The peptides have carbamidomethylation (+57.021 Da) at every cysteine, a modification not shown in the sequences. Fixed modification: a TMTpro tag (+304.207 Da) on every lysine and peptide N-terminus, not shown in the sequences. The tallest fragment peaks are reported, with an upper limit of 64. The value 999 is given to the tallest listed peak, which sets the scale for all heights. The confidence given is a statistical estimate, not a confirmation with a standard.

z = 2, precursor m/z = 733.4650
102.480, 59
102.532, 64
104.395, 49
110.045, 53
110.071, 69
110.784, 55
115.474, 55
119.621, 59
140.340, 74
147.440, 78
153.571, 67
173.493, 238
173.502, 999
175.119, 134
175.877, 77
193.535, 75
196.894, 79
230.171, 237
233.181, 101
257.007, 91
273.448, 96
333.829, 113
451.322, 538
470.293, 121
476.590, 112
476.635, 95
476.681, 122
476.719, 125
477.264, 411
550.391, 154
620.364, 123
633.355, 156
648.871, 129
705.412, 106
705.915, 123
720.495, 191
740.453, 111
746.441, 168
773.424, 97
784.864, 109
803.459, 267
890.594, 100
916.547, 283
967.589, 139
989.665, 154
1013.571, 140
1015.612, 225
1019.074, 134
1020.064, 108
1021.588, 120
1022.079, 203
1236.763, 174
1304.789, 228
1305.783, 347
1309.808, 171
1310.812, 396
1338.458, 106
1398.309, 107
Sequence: GDVGLGLVK
Estimated probability: 99%
Modified residues: only the fixed ones | Elemental formula: C54[13C]14H118N12[15N]4O18 | Calculated monoisotopic mass: 1464.9161 Da | Mass error: -0.5 ppm | Bond coverage: 7 of 8 | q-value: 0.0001 | From protein: Staphylococcal nuclease domain-containing protein 1 (Snd1, Q78PY7) | Position in protein: 849-857 | Residues whose order the peaks leave open: G1-D2
Labelled peaks:
451.32 → y1 +K
550.39 → y2 +V
720.50 → y4 +GL
890.59 → y6 +GL
989.67 → y7 +V
477.26 → b2 +GD
633.36 → b4 +VG
746.44 → b5 +L
803.46 → b6 +G
916.55 → b7 +L
1015.61 → b8 +V

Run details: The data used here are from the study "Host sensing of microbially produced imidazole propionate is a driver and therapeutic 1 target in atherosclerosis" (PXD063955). Biological source: Mus musculus. Enzyme: trypsin. Spectra were recorded on Orbitrap Fusion using HCD fragmentation.